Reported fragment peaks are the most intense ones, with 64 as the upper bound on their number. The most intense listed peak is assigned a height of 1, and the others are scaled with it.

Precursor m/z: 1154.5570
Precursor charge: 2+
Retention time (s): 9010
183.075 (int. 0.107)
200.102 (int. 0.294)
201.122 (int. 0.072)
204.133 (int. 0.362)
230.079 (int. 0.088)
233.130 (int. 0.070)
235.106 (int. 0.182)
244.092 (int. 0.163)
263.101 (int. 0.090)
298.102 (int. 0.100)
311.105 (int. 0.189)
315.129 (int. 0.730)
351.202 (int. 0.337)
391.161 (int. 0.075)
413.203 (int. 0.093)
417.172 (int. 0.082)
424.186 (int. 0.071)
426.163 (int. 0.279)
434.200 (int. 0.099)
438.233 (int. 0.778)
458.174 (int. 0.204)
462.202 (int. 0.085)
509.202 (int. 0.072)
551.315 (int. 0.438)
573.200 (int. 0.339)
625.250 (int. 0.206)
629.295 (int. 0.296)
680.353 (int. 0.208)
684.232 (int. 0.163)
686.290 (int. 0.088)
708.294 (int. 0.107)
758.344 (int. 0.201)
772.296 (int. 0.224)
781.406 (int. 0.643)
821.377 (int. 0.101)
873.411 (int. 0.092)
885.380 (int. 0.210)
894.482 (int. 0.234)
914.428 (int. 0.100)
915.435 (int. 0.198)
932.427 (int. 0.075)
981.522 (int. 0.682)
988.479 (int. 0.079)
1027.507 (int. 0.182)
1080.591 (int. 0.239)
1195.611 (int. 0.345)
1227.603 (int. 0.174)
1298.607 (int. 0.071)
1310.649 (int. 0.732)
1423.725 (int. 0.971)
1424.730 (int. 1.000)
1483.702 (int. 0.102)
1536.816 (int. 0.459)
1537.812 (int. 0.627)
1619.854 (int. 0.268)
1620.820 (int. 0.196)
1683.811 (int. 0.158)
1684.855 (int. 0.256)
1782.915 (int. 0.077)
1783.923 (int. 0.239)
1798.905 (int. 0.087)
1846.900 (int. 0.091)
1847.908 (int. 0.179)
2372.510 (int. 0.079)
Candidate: AQDFYM(ox)ILDDVSITELSFGK
Est. probability: 0.99
From protein: PHB2 (MEDL_23661, A0A8S3RSP0) | Stretches of unproven order: A1-Q2, G19-K20
Explained peaks: 1424.730 = y13+ isotope; 1423.725 = y13+; 438.233 = y4+; 1310.649 = y12+; 315.129 = b3+; 981.522 = y9+; 781.406 = y7+; 1537.812 = y14+ isotope; 1536.816 = y14+; 551.315 = y5+; 204.133 = y2+; 1195.611 = y11+; 573.200 = internal DFYM(ox); 351.202 = y3+; 200.102 = b2+; 426.163 = internal DFY; 1619.854 = y15-CH4SO+; 1080.591 = y10+; 894.482 = y8+; 772.296 = b6+; 885.380 = b7+; 680.353 = y6+; 625.250 = b5+; 458.174 = internal FYM(ox); 915.435 = y16-NH3++; 311.105 = internal YM(ox); 235.106 = internal SF; 1847.908 = y16+ isotope; 244.092 = internal QD; 708.294 = b6-CH4SO+; 183.075 = b2-NH3+; 821.377 = b7-CH4SO+; 298.102 = b3-NH3+; 434.200 = a4+; 1846.900 = y16+; 263.101 = internal DF; 462.202 = b4+; 988.479 = y17-H2O++; 1782.915 = y16-CH4SO+; 391.161 = internal QDF; 201.122 = internal SI; 424.186 = internal YM(ox)I

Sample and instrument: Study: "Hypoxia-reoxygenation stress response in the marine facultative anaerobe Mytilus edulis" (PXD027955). The sample material stems from Mytilus edulis. For digestion, trypsin was used. The experiment used Q Exactive as its mass spectrometer.